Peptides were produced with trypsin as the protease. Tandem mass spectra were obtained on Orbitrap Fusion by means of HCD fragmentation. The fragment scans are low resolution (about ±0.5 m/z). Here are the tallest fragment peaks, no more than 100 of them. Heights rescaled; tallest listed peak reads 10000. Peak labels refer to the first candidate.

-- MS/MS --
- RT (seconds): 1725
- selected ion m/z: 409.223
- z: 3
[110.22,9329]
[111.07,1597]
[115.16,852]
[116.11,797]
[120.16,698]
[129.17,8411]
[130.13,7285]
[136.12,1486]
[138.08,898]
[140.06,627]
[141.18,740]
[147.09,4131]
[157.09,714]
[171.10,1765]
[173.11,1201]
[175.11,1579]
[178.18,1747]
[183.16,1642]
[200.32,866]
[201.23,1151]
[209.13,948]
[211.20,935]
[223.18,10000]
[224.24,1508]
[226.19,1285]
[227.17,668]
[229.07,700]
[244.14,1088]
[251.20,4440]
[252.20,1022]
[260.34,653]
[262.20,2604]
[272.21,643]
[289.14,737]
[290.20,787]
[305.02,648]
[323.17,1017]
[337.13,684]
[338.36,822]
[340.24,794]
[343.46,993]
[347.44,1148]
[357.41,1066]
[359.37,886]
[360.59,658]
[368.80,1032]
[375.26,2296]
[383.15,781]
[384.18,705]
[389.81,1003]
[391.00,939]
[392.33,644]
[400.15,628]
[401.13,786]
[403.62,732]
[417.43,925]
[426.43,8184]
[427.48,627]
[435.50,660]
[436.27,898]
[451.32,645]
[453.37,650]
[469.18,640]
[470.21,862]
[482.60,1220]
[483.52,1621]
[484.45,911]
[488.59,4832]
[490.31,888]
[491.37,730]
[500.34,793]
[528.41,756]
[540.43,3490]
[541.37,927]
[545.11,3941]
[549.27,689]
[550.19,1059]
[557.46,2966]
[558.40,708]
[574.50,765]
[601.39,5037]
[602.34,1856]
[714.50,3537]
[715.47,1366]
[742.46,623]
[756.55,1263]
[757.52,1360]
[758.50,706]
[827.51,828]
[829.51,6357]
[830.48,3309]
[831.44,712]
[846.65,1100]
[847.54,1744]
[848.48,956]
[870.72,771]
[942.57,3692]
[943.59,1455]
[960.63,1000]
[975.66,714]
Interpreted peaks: immonium H (110.22) | y1-H2O (129.17) | y1 (147.09) | a2 (223.18) | b4(2+) (226.19) | y2-H2O (244.14) | b2 (251.20) | y2 (262.20) | b3 (338.36) | b6(2+) (368.80) | y3 (375.26) | b7-H2O(2+) (417.43) | b7(2+) (426.43) | b4 (451.32) | y8(2+) (488.59) | y4 (490.31) | b9(2+) (540.43) | y9(2+) (545.11) | y8 (975.66)
Putative peptide: HISLREDLDK (confidence 99%)
Modified residues: none | Calculated monoisotopic mass: 1224.6463 Da | Matched intensity: 40% | Cleavages seen: 8 of 9 | Precursor neutral mass: 1224.647 Da | Cleavage: one end was not made by the enzyme